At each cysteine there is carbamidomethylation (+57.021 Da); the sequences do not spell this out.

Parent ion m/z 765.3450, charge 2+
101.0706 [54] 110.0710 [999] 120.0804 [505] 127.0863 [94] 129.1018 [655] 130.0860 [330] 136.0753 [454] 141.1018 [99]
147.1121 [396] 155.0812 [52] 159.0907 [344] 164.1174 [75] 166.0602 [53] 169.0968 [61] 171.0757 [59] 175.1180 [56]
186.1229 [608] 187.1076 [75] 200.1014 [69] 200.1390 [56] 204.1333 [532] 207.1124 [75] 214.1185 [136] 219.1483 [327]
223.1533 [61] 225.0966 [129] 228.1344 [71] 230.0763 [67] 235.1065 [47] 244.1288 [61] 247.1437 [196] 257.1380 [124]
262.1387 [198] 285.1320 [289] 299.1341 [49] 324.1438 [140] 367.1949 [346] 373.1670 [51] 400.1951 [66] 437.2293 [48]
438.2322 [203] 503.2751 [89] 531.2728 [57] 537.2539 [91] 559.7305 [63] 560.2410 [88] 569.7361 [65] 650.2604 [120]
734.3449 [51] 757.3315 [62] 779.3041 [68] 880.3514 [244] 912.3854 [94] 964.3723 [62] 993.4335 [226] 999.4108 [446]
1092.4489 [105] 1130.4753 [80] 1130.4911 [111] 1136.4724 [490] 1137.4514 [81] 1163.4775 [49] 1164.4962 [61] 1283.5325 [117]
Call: NVWHITEGSDEDK - 99%
Monoisotopic mass: 1528.6794 Da
Fragment annotation: {"110.07": "Imm-H", "129.10": "y1-H2O", "186.12": "a2", "147.11": "y1", "367.19": "b6-H2O++", "159.09": "Imm-W", "130.09": "y1-NH3", "880.35": "y8", "993.43": "y9", "262.14": "y2", "214.12": "b2", "650.26": "y6", "1130.49": "y10", "537.25": "b4", "779.30": "y7", "400.20": "b3", "244.13": "y2-H2O", "373.17": "y3-H2O", "437.23": "int. WHI"}

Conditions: Enzymatic digestion was performed using trypsin. MS/MS acquired on Q Exactive. These are deconvoluted peaks, so an ion of higher charge, the precursor included, can appear at its 1+ m/z.